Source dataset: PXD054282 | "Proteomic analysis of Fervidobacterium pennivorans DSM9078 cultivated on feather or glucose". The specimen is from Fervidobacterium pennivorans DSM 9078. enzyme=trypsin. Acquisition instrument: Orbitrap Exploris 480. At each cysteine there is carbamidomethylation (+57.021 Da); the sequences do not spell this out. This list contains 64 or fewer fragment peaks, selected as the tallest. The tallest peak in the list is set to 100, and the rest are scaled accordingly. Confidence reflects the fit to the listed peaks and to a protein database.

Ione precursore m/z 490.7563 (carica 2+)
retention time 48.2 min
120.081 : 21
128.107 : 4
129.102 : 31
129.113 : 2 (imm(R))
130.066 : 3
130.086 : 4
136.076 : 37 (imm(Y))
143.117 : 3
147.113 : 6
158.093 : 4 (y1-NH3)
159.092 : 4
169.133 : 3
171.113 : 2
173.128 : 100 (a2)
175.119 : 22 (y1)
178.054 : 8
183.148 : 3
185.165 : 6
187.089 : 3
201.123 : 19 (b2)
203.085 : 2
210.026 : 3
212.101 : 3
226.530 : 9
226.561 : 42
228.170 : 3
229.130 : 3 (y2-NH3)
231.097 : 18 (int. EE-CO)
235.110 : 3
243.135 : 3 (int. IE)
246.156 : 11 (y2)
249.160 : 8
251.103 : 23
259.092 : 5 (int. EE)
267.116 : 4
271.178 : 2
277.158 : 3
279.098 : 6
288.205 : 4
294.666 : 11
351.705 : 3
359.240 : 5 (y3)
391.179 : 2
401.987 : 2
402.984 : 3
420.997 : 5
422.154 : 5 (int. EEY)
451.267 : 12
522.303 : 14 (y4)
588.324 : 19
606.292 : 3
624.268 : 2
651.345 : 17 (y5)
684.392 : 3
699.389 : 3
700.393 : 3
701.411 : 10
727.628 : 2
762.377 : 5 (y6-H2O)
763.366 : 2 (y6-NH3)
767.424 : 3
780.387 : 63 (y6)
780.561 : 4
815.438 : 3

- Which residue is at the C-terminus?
  Residue: arginine (R).

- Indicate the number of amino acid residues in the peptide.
  Length: 8 residues.

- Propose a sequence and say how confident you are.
  SIEEYIAR [99%]

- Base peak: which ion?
  Peak at m/z 173.128, assigned a2: the first 2 residues (SI), charge 1+, minus CO.